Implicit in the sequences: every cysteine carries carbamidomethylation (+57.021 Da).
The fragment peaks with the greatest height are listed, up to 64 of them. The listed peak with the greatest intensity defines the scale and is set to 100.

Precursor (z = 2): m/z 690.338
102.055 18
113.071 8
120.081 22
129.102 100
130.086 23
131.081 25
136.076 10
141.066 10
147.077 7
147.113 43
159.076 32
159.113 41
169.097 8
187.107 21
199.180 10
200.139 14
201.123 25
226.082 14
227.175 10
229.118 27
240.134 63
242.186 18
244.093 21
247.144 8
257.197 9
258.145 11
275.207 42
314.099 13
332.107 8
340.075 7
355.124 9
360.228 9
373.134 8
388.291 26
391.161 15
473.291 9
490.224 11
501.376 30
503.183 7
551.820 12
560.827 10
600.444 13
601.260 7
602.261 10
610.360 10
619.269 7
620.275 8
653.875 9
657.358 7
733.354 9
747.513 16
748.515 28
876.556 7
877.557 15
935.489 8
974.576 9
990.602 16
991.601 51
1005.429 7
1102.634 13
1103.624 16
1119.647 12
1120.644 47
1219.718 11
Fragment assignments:
  147.113 y_1+ +K
  935.489 y_9+
  332.107 b_3+ +DSE
  129.102 y_1-H2O+
  130.086 y_1-NH3+
  187.107 y_2-NH3+
  314.099 b_3-H2O+
  102.055 immonium E
What it could be:
  DSELAATM[Oxidation]VELGK, probability 90%
Chemical formula: C57H98N14O23S | Monoisotopic mass: 1378.6650 Da | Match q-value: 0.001 | Protein: GAIP c-terminus interacting protein 1 (gipc1, Q6B337) | Protein's organism: Danio rerio
Likely interfering peptide: ASVENEFVLLKK, 2+, precursor 688.89. Ions: b_2+ 159.076, b_3+ 258.145, y_2+ 275.207, y_3+ 388.291, y_4+ 501.376, y_5+ 600.444, y_6+ 747.513, y_7+ 876.556, y_8+ 990.602, y_9+ 1119.647

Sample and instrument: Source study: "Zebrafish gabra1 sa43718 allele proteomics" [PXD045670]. organism=Danio rerio. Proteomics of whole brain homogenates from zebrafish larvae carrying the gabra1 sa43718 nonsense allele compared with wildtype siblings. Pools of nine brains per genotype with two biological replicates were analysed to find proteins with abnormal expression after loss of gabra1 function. Conditions of this sample: material: whole brain homogenate. The digesting enzyme was trypsin. MS used: Q Exactive.